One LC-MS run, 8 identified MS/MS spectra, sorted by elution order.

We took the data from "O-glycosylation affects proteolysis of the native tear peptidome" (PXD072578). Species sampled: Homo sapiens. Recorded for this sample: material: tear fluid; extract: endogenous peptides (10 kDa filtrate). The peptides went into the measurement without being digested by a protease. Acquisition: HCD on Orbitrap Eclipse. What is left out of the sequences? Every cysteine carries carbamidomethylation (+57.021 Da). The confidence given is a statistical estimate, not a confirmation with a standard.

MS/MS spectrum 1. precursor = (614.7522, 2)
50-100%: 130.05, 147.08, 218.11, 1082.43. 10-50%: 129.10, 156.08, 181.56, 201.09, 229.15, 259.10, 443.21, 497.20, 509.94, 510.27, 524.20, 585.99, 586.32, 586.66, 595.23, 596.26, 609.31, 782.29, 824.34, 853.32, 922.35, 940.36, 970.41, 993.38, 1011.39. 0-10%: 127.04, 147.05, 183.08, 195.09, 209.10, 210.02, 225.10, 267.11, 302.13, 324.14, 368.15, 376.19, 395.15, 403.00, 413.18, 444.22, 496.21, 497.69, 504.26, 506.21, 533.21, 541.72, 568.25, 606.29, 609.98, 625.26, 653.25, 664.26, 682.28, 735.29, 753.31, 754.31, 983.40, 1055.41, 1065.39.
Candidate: SGNPCHEASAAQ, 99%
Precursor mass error: -3.3 ppm | Explained intensity: 57% | Taxon: Homo sapiens | Precursor neutral mass: 1227.490 Da | Residues the ladder does not order: S1-N3, P4-H6
Peak assignments: 130.05 (y1-NH3) | 147.08 (y1) | 201.09 (y2-NH3) | 218.11 (y2) | 259.10 (b3) | 267.11 (int(HE)) | 376.19 (y4) | 395.15 (int(PCH)) | 497.20 (b10-H2O^2+) | 497.69 (b10-NH3^2+) | 506.21 (b10^2+) | 533.21 (b11-NH3^2+) | 541.72 (b11^2+) | 595.23 (int(PCHEA)) | 653.25 (b6) | 782.29 (b7) | 853.32 (b8) | 922.35 (b9-H2O) | 940.36 (b9) | 970.41 (y9) | 983.40 (a10) | 993.38 (b10-H2O) | 1011.39 (b10) | 1065.39 (b11-NH3) | 1082.43 (b11)

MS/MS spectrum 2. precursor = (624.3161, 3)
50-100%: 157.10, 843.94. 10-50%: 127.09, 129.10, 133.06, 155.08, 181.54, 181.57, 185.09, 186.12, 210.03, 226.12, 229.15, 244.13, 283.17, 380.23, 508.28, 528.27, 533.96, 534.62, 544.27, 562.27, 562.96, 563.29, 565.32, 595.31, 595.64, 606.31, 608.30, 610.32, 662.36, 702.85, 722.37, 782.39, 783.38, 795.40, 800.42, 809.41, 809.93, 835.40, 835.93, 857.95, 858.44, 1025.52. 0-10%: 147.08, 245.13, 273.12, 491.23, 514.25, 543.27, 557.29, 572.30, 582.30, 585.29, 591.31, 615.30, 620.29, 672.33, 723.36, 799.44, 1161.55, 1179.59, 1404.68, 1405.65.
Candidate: SPPGKPQGPPQQEGNKPQ, 90%
Precursor mass error: -3.7 ppm | Explained intensity: 44% | Taxon: Homo sapiens | Precursor neutral mass: 1869.926 Da | Residues the ladder does not order: G4-K5, P6-Q7, G8-P9, P10-Q12, E13-K16
Peak assignments: 147.08 (y1) | 157.10 (a2) | 185.09 (b2) | 226.12 (y2-H2O) | 244.13 (y2) | 283.17 (int(PGK)) | 380.23 (int(PPGK)) | 562.96 (y16^3+) | 563.29 (y16^3+ iso1) | 591.31 (b12-H2O^2+) | 595.31 (y17^3+) | 595.64 (y17^3+ iso1) | 672.33 (y6) | 702.85 (y13^2+) | 782.39 (y7-H2O) | 795.40 (y15^2+) | 843.94 (y16^2+) | 1025.52 (y9) | 1161.55 (y11-H2O) | 1179.59 (y11) | 1404.68 (y13)

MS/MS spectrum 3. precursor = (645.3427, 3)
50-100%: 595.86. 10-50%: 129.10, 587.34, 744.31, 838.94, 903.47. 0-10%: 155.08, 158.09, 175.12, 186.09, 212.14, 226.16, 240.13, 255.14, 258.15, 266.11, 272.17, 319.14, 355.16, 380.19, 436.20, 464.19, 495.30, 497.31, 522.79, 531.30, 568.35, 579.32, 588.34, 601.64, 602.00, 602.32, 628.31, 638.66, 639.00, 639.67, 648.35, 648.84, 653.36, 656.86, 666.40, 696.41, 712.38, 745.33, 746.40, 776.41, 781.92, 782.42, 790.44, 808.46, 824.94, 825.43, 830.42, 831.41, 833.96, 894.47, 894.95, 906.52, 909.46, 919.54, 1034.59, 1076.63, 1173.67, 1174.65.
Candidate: KENAGEDPGLARQAPKPR, 99%
Precursor mass error: -3.5 ppm | Explained intensity: 66% | Taxon: Homo sapiens | Precursor neutral mass: 1933.006 Da | Residues the ladder does not order: G5-E6, P8-R12, P15-K16
Peak assignments: 155.08 (int(PG)) | 158.09 (y1-NH3) | 175.12 (y1) | 186.09 (int(NA)) | 240.13 (b2-H2O) | 255.14 (y2-NH3) | 258.15 (b2) | 272.17 (y2) | 355.16 (b3-NH3) | 495.30 (int(PGLAR)) | 497.31 (y4) | 568.35 (y5) | 587.34 (y11-NH3^2+) | 595.86 (y11^2+) | 639.67 (precursor-NH3^3+) | 653.36 (y12^2+) | 696.41 (y6) | 744.31 (b7) | 746.40 (y14^2+) | 781.92 (y15^2+) | 782.42 (y15^2+ iso1) | 830.42 (y16-NH3^2+) | 838.94 (y16^2+) | 894.47 (y17-H2O^2+) | 894.95 (y17-NH3^2+) | 903.47 (y17^2+) | 906.52 (y8-NH3) | 1076.63 (y10-NH3) | 1173.67 (y11-NH3)

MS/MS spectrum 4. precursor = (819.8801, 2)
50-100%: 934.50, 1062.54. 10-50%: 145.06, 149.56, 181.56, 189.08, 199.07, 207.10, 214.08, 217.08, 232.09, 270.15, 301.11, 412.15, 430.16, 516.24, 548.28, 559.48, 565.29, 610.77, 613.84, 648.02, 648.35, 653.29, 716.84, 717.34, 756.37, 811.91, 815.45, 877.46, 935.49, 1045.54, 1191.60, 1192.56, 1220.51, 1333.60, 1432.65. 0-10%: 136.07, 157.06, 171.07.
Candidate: SGSSEEQGGSSRALVST, 99%
Precursor mass error: -2.2 ppm | Explained intensity: 59% | Taxon: Homo sapiens | Precursor neutral mass: 1637.746 Da | Residues the ladder does not order: S1-G2, S4-E5, G9-A13, S16-T17
Peak assignments: 145.06 (b2) | 189.08 (y2-H2O) | 199.07 (int(SE-H2O)) | 207.10 (y2) | 214.08 (b3-H2O) | 217.08 (int(SE)) | 232.09 (b3) | 301.11 (b4-H2O) | 430.16 (b5-H2O) | 610.77 (b13^2+) | 716.84 (b15^2+) | 717.34 (b15^2+ iso1) | 877.46 (y9) | 934.50 (y10) | 1045.54 (y11-NH3) | 1062.54 (y11) | 1191.60 (y12) | 1220.51 (b13) | 1333.60 (b14) | 1432.65 (b15)

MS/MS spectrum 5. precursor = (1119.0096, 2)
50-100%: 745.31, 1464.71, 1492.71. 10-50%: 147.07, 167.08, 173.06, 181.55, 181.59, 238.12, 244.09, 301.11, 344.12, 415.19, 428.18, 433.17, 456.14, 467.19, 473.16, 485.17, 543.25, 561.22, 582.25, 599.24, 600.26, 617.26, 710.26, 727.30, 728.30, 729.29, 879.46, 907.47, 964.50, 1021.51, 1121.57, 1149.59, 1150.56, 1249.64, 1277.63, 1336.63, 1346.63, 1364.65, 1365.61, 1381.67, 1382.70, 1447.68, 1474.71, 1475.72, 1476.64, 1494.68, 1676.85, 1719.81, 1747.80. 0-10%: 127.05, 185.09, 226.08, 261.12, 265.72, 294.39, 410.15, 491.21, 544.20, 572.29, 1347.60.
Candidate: EERQGPPLGGQQSQPSAGDGNQ, 99%
Precursor mass error: -2.6 ppm | Explained intensity: 65% | Taxon: Homo sapiens | Precursor neutral mass: 2236.005 Da | Residues the ladder does not order: E1-R3, G5-L8, P15-S16, D19-G20
Peak assignments: 147.07 (y1) | 167.08 (int(PS-H2O)) | 173.06 (int(GD)) | 185.09 (int(PS)) | 244.09 (y2-NH3) | 261.12 (y2) | 301.11 (y3-NH3) | 344.12 (int(GDGN)) | 415.19 (b3) | 428.18 (int(PSAGD)) | 433.17 (y4) | 473.16 (y5-NH3) | 543.25 (b4) | 544.20 (y6-NH3) | 561.22 (y6) | 727.30 (y8-H2O) | 728.30 (y8-NH3) | 745.31 (y8) | 879.46 (a8) | 907.47 (b8) | 964.50 (b9) | 1021.51 (b10) | 1121.57 (a11) | 1149.59 (b11) | 1277.63 (b12) | 1346.63 (b13-H2O) | 1364.65 (b13) | 1464.71 (a14) | 1474.71 (b14-H2O) | 1475.72 (b14-H2O iso1) | 1492.71 (b14) | 1747.80 (b17)

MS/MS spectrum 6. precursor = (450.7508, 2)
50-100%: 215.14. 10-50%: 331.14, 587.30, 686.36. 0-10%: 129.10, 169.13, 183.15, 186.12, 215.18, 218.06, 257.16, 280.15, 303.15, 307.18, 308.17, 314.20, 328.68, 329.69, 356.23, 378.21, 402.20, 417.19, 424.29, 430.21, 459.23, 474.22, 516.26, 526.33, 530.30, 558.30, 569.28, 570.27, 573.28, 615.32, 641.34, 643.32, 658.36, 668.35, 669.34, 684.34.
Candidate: AGKCGLVPV, 99%
Precursor mass error: -3.1 ppm | Explained intensity: 79% | Precursor neutral mass: 899.487 Da | Residues the ladder does not order: A1-K3, P8-V9
Peak assignments: 186.12 (int(GK)) | 215.14 (y2) | 218.06 (int(CG)) | 257.16 (b3) | 314.20 (y3) | 331.14 (int(CGL)) | 378.21 (y7-NH3^2+) | 417.19 (b4) | 430.21 (int(CGLV)) | 474.22 (b5) | 569.28 (b6-H2O) | 570.27 (b6-NH3) | 587.30 (b6) | 658.36 (a7) | 668.35 (b7-H2O) | 669.34 (b7-NH3) | 686.36 (b7)

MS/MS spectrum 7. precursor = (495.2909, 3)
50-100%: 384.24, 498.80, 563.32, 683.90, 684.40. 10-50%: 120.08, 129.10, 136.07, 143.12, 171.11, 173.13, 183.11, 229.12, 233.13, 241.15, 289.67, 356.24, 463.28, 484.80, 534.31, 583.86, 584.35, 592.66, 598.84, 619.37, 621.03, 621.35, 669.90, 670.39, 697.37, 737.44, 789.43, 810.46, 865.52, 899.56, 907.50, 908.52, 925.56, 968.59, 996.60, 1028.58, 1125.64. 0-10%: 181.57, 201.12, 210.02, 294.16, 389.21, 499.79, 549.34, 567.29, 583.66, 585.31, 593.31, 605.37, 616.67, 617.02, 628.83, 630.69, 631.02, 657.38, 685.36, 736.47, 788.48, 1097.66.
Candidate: GLAPYKLRPVAAEV, 90%
Precursor mass error: -3.4 ppm | Explained intensity: 39% | Taxon: Homo sapiens | Precursor neutral mass: 1482.851 Da | Residues the ladder does not order: G1-L2, A3-R8, V10-A11
Peak assignments: 136.07 (Imm-Y) | 143.12 (a2) | 171.11 (b2) | 229.12 (y2-H2O) | 498.80 (b9^2+) | 583.86 (b11^2+) | 585.31 (y6) | 619.37 (b12^2+) | 657.38 (y12^2+) | 683.90 (b13^2+) | 684.40 (b13^2+ iso1) | 899.56 (b8) | 996.60 (b9)

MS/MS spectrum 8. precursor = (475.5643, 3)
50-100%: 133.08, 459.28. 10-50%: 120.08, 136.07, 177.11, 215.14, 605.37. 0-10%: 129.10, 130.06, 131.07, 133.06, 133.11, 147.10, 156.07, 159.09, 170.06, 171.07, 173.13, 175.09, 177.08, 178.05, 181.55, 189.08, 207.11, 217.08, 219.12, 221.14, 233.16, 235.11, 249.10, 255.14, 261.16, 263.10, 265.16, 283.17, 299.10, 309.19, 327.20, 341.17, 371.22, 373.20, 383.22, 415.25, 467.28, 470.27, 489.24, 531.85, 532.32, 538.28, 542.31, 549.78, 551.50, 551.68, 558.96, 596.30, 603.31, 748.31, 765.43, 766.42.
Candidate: AYDFYPGKIDVH, 90%
Precursor mass error: -4.3 ppm | Explained intensity: 12% | Taxon: Homo sapiens | Precursor neutral mass: 1423.671 Da | Residues the ladder does not order: A1-Y2, F4-Y5, P6-D10
Peak assignments: 120.08 (Imm-F) | 136.07 (Imm-Y) | 156.07 (y1) | 207.11 (a2) | 235.11 (b2) | 255.14 (y2) | 383.22 (y7^2+) | 538.28 (y9^2+) | 765.43 (y7)